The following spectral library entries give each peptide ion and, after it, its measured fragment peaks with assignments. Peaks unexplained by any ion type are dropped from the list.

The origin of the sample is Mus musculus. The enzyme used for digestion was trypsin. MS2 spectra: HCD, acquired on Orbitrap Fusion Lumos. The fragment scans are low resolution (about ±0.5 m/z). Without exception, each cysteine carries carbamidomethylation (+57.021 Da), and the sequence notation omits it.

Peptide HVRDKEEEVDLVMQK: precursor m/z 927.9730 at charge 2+
- 257.19: 36% <y2-H2O>
- 275.14: 34% <y2>
- 406.22: 71% <y3>
- 407.22: 17% <y3 13C>
- 505.32: 17% <y4>
- 618.41: 59% <y5 or b5-H2O>
- 676.04: 49% <b11^2>
- 725.40: 100% <b12^2>
- 919.20: 86% <prec-H2O^2>
- 919.94: 97% <prec-NH3^2>
- 1122.54: 23% <b9>
- 1237.56: 52% <b10>
- 1350.78: 27% <b11>
- 1449.73: 54% <b12>
- 1450.71: 47% <b12 13C>
- 1580.82: 28% <b13>
- 1581.88: 31% <b13 13C>
Reliability: 99%

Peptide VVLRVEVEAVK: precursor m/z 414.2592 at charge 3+
- 129.11: 30% <y1-H2O>
- 147.13: 43% <y1>
- 171.15: 58% <a2>
- 199.15: 25% <b2>
- 246.17: 14% <y2>
- 317.20: 10% <y3>
- 498.39: 8% <b9^2>
- 521.76: 86% <y9^2>
- 571.54: 100% <y10^2>
- 696.40: 7% <b6>
- 967.55: 7% <a9>
- 995.55: 11% <b9>
- 996.48: 7% <b9 13C>
Reliability: 99%

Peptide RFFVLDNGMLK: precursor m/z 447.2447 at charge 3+
- 129.19: 14% <a1 or y1-H2O>
- 147.19: 15% <y1>
- 260.24: 18% <y2>
- 287.12: 17% <b2-NH3>
- 304.21: 17% <b2>
- 423.27: 23% <a3>
- 451.25: 79% <b3>
- 452.24: 22% <b3 13C>
- 522.30: 47% <a4>
- 550.34: 100% <b4>
- 551.27: 33% <b4 13C>
- 562.28: 27% <y5>
- 563.25: 8% <y5 13C>
- 660.27: 11% <y6-NH3>
- 663.39: 9% <b5>
- 677.29: 51% <y6>
- 678.28: 18% <y6 13C>
- 778.40: 7% <b6>
- 790.40: 23% <y7>
- 791.36: 9% <y7 13C>
Reliability: 99%

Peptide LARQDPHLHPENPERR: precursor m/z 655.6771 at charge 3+
- 171.24: 2% <b3^2>
- 175.14: 6% <y1>
- 331.27: 4% <y2>
- 357.04: 20% <b9^3>
- 449.39: 4% <y7^2>
- 584.33: 23% <b5>
- 585.34: 10% <b5 13C>
- 649.86: 100% <prec-H2O^3>
- 691.56: 47% <y11^2>
- 896.11: 11% <b15^2>
- 931.42: 2% <b8>
Reliability: 99%